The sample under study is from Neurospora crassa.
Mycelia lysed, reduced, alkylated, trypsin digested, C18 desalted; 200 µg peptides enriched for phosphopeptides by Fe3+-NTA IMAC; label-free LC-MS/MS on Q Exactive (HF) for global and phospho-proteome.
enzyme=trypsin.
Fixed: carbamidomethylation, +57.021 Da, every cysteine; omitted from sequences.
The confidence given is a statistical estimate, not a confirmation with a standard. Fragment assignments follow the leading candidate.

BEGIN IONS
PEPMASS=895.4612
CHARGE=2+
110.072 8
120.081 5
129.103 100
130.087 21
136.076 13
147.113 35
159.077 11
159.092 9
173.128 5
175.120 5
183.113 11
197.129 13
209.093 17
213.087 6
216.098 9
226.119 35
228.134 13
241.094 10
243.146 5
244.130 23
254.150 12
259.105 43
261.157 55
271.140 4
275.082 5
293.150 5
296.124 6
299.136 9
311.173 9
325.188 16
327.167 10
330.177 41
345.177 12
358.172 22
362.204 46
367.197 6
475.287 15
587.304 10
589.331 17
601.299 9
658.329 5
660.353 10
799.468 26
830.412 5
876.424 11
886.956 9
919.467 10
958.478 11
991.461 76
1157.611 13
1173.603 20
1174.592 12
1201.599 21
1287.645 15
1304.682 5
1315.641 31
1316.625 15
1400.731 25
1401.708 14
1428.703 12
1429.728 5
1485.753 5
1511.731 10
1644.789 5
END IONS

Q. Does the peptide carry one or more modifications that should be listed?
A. Modifications to report: none.

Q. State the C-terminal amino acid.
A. K = lysine.

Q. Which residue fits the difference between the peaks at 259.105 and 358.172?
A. The spacing comes out at 99.067. That corresponds to valine (V), residue mass 99.068.

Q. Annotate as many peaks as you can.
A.
y1 147.11
y2 261.16
y3 362.20
y4 475.29
y5 589.33
y7 799.47
y11 1304.68
b4 259.11
b5 358.17
b9 876.42
b10 991.46
b12 1201.60
b12^2+ 601.30
b13 1315.64
b13^2+ 658.33
y1-18 129.10
y1-17 130.09
y2-18 243.15
y2-17 244.13
y3-17 345.18
b4-18 241.09
a5 330.18
a12 1173.60
a13 1287.65
parent-17^2+ 886.96
internal DP 213.09
internal TN 216.10
internal VQ 228.13
internal GGGV 271.14
internal PLN 325.19
Imm-F 120.08

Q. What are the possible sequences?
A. SGGGVQFSRDPLNLTNK (prob. 0.99)

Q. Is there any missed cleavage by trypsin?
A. Yes, 1: after R9.

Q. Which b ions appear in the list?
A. b4, b5, b9, b10, b12 and b13.

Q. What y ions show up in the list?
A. y1, y2, y3, y4, y5, y7 and y11.